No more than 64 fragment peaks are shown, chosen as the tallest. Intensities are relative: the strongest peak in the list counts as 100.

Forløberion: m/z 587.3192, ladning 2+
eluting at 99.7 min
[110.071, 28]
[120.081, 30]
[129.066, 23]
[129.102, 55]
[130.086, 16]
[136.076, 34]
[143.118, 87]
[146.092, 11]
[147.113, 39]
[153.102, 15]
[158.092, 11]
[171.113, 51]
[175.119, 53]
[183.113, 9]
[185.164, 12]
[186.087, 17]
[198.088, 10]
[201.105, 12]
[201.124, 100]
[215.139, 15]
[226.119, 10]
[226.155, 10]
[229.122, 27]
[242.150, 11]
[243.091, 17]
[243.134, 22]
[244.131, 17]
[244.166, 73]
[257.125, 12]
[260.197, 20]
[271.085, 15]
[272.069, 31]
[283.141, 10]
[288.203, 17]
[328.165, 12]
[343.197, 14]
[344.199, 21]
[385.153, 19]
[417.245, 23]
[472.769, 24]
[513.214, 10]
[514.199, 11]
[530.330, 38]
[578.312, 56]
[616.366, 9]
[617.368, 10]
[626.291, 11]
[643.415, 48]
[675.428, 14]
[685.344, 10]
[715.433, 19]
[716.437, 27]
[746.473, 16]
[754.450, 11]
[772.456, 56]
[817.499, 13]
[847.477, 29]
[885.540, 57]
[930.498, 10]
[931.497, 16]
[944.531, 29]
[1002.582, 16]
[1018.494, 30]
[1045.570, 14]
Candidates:
  QC(+57.02)LELLLER	99%
Formula: C50H88N14O16S; Theoretical neutral mass: 1172.6223 Da; Mass error: +1.3 ppm; Bond coverage: 7 of 8; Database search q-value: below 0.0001; From protein: Serine/threonine-protein phosphatase 6 regulatory ankyrin repeat subunit B (Ankrd44, B2RXR6); Residues: 546-554; Measured neutral mass: 1172.624 Da
Annotation: y1-NH3 (158.092) | y1 (175.119) | b2-H2O (271.085) | b2-NH3 (272.069) | b3-NH3 (385.153) | y3 (417.245) | b4-H2O (513.214) | b4-NH3 (514.199) | y4 (530.330) | parent-H2O(2+) (578.312) | b5-H2O (626.291) | y5 (643.415) | y6-H2O (754.450) | y6 (772.456) | y7 (885.540) | y8 (1045.570)

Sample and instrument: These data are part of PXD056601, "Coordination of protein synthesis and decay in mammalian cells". Sample: Mus musculus. Enzyme used for proteolysis: trypsin. Acquisition details: instrument Orbitrap Exploris 480, fragmentation HCD.